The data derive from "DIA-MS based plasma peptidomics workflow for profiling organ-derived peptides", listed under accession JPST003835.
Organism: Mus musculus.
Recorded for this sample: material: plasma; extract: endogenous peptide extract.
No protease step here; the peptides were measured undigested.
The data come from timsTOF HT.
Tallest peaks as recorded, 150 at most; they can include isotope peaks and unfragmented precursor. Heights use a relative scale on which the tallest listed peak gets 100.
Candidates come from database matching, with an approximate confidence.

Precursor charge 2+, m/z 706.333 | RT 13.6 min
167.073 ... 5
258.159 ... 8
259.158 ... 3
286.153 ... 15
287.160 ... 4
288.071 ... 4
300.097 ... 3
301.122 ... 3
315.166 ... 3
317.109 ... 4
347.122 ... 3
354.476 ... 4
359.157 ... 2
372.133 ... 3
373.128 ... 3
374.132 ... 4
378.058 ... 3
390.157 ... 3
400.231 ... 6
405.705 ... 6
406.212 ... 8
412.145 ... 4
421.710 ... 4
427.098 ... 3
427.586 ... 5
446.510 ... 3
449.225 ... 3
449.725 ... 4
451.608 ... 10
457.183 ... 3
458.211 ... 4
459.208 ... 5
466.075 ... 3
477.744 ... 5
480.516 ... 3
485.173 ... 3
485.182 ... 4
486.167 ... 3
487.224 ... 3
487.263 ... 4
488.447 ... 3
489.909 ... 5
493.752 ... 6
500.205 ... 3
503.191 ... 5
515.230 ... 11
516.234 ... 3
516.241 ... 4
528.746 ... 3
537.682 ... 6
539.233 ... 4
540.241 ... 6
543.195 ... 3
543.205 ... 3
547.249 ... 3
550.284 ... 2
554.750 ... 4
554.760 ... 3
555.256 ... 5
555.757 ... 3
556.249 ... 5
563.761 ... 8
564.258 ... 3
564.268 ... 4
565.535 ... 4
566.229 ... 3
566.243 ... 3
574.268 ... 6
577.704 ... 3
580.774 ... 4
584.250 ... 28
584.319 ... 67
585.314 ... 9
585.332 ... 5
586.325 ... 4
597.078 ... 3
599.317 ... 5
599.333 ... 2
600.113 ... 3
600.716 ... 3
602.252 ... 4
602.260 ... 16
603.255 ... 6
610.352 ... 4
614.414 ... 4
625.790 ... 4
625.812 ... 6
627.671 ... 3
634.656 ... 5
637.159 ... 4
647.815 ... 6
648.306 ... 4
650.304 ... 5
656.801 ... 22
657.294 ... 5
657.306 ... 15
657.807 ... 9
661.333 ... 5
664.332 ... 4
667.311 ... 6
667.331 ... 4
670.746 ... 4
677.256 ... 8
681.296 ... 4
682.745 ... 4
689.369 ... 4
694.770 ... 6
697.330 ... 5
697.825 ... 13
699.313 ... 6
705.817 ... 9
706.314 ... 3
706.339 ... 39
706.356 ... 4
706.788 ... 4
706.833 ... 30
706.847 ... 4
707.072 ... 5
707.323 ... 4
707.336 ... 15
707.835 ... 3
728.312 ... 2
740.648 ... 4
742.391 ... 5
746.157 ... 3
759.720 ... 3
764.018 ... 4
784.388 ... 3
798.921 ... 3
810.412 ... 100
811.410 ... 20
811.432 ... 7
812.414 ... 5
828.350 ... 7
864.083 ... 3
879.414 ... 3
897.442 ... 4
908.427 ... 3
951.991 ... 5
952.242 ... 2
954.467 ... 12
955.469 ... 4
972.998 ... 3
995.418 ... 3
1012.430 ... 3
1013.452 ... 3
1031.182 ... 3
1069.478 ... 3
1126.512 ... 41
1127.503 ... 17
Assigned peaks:
y3 +PRE-[-0.9840]	400.231
y4 +S	487.263
y5 +P	584.319
y7 +PE	810.412
y7++	405.705
y8 +S	897.442
y8++	449.225
y9 +G	954.467
y9++	477.744
y10 +D	1069.478
y11 +G	1126.512
y11++	563.761
y12++ +W	656.801
b2 +VW	286.153
b4 +GD	458.211
b5 +G	515.230
b6 +S	602.260
b7 +P	699.313
b8 +E	828.350
b10 +PS	1012.430
y11-H2O++	554.750
y11-NH3++	555.256
b6-H2O	584.250
b7-H2O	681.296
a2	258.159
prec-H2O++	697.330
prec-NH3++	697.825
prec++	706.339
GDGS internal	317.109
b5 isotope	516.234
y11-NH3++ isotope	555.757
y11++ isotope	564.258
y12++ isotope	657.306
y12++ 2nd isotope	657.807
y7 isotope	811.410
y7 2nd isotope	812.414
y9 isotope	955.469
Suggested sequence: VWGDGSPEPSPRE-[-0.9840]
Certainty: secure
Close rivals: none found
Mods: amidation on the C-terminus
Formula: C61H90N18O21
Explained intensity: 50%
Bond coverage: 10 of 12
Protein match: Pro-opiomelanocortin (Pomc, P01193)
Protein positions: 108-120
Precursor neutral mass: 1410.651 Da
Residues the ladder does not order: P11-E13